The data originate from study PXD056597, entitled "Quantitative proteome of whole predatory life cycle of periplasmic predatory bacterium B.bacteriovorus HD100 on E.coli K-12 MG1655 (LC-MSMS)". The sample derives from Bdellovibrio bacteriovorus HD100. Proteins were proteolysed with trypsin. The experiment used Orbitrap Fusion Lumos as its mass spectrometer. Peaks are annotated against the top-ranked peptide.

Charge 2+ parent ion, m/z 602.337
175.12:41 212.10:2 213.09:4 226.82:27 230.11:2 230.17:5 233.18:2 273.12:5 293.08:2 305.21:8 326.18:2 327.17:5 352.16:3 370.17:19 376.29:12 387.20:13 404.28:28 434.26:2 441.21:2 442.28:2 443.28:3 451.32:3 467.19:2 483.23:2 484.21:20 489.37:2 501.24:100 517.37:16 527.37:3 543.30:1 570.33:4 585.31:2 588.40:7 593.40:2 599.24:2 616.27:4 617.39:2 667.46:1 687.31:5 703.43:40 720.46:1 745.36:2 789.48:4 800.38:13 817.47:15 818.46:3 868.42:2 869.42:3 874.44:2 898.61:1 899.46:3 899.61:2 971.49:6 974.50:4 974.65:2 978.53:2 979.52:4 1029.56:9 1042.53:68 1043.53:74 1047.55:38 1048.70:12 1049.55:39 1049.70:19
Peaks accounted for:
175.12,y1
212.10,int NP
213.09,int PD
273.12,y2-NH3
305.21,intact tag
370.17,y3-NH3
376.29,a1
387.20,y3
404.28,b1
483.23,y4-H2O
484.21,y4-NH3
489.37,a2
501.24,y4
517.37,b2
588.40,b3
599.24,y5-NH3
616.27,y5
687.31,y6
703.43,b4
789.48,a5
800.38,y7
817.47,b5
1029.56,b7
Likeliest peptide: [TMTpro]-VIADNPDR (prob. 99%)
Source protein: Adenylate cyclase (cyaK, Q6MJX6)
Position in protein: 130-137
Taxon: Bdellovibrio bacteriovorus
Order not shown by the fragments: P6-D7